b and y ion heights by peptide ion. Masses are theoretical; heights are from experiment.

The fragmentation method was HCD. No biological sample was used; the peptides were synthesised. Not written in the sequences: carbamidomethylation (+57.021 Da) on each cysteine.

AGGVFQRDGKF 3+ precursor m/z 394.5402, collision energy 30
897.458=100 [y7]
750.389=68 [y6]
622.331=21 [y5]
555.788=68 [y10(2+)]
527.277=22 [y9(2+)]
498.767=18 [y8(2+)]
466.230=14 [y4]
449.233=79 [y7(2+)]
375.698=20 [y6(2+)]
351.203=21 [y3]
294.181=14 [y2]
186.087=19 [b3]
166.086=31 [y1]
129.066=53 [b2]

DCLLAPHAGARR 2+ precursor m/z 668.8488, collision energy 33
1162.579=7 [b11]
948.549=2 [y9]
878.419=4 [b8]
835.465=8 [y8]
764.427=19 [y7]
667.375=2 [y6]
611.335=100 [y11(2+)]
573.270=3 [b5]
531.320=5 [y10(2+)]
530.316=2 [y5]
502.233=8 [b4]
474.778=6 [y9(2+)]
459.279=2 [y4]
418.236=9 [y8(2+)]
389.149=28 [b3]
382.717=21 [y7(2+)]
276.065=22 [b2]
175.119=20 [y1]

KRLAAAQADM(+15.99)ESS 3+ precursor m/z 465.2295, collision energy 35
925.521=9 [b9]
810.494=6 [b8]
739.457=11 [b7]
644.819=2 [b12(2+)]
611.399=17 [b6]
601.303=19 [b11(2+)]
540.362=16 [b5]
536.782=33 [b10(2+)]
469.325=8 [b4]
463.264=100 [b9(2+)]
405.751=14 [b8(2+)]
398.287=1 [b3]
370.232=18 [b7(2+)]
306.203=11 [b6(2+)]
285.203=3 [b2]
270.684=8 [b5(2+)]
235.166=2 [b4(2+)]
193.082=34 [y2]
106.050=56 [y1]

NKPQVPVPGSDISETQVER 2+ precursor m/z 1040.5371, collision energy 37
1837.929=5 [y17]
1612.818=6 [y15]
1513.749=100 [y14]
1416.697=4 [y13]
1317.628=57 [y12]
1220.575=7 [y11]
1076.522=3 [y9]
961.495=24 [y8]
659.318=15 [y12(2+)]
632.336=9 [y5]
567.325=11 [b5]
468.257=4 [b4]
243.145=6 [b2]
175.119=8 [y1]

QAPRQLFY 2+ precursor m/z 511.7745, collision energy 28
894.483=11 [y7]
841.468=30 [b7]
823.446=80 [y6]
694.399=26 [b6]
581.315=6 [b5]
421.238=11 [b7(2+)]
412.227=19 [y6(2+)]
347.703=5 [b6(2+)]
329.150=20 [y2]
200.103=11 [b2]
182.081=100 [y1]

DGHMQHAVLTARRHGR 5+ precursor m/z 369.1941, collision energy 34
637.371=3 [y11(2+)]
569.214=5 [b5]
568.842=16 [y10(2+)]
533.323=16 [y9(2+)]
511.616=3 [y13(3+)]
483.789=27 [y8(2+)]
467.936=1 [y12(3+)]
441.155=8 [b4]
438.693=2 [b8(2+)]
427.247=11 [y7(2+)]
425.250=24 [y11(3+)]
389.158=5 [b7(2+)]
379.564=100 [y10(3+)]
376.723=4 [y6(2+)]
369.199=24 [y3]
355.884=52 [y9(3+)]
353.640=7 [b6(2+)]
322.862=14 [y8(3+)]
310.115=30 [b3]
285.167=1 [y7(3+)]
263.154=3 [y4(2+)]
232.140=8 [y2]
185.103=4 [y3(2+)]
175.119=22 [y1]
173.056=3 [b2]

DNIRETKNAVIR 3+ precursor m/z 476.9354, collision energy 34
857.448=14 [b7]
729.353=22 [b6]
700.446=5 [y6]
657.386=4 [y11(2+)]
628.305=10 [b5]
572.352=100 [y5]
543.823=12 [y9(2+)]
521.767=6 [b9(2+)]
499.262=11 [b4]
486.249=18 [b8(2+)]
458.309=88 [y4]
429.227=7 [b7(2+)]
401.251=7 [y7(2+)]
387.271=41 [y3]
350.727=6 [y6(2+)]
343.161=2 [b3]
314.656=1 [b5(2+)]
288.203=29 [y2]
286.679=2 [y5(2+)]
230.077=25 [b2]
175.119=71 [y1]